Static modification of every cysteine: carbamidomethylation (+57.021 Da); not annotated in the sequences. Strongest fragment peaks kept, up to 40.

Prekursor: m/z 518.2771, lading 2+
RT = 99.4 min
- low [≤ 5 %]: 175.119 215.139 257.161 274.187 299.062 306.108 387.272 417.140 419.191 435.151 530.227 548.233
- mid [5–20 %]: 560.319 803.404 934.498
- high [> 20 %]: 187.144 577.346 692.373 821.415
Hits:
1) TLEDW[Trp->Kynurenin]LVR (90%)
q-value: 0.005; Source protein: Uncharacterized protein (CHLRE_09g398700v5, A0A2K3DCZ6); Position in protein: 303-310; Residues whose order the peaks leave open: none
What each peak is: y1 = 175.119, y2 = 274.187, y3 = 387.272, y4 = 577.346, y5 = 692.373, y6 = 821.415, y7 = 934.498, b2 = 215.139, y2-NH3 = 257.161, y4-NH3 = 560.319, y6-H2O = 803.404, a2 = 187.144, DW[Trp->Kynurenin] internal = 306.108, EDW[Trp->Kynurenin]-H2O internal = 417.140, DW[Trp->Kynurenin]L internal = 419.191, EDW[Trp->Kynurenin] internal = 435.151, LEDW[Trp->Kynurenin] internal = 548.233

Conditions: The origin of the sample is Chlamydomonas reinhardtii. Lipid droplets were isolated from nitrogen-starved Chlamydomonas reinhardtii wild type and two abhd1 insertional knockout mutants. Label-free proteomics compares the LD protein composition between the mutants and wild type, with three replicates each. Sample conditions: material: isolated lipid droplets; treatment: nitrogen starvation; genotype: abhd1-1 knockout. Digestion of the proteins employed trypsin. Measurements were performed with Q Exactive HF as the instrument.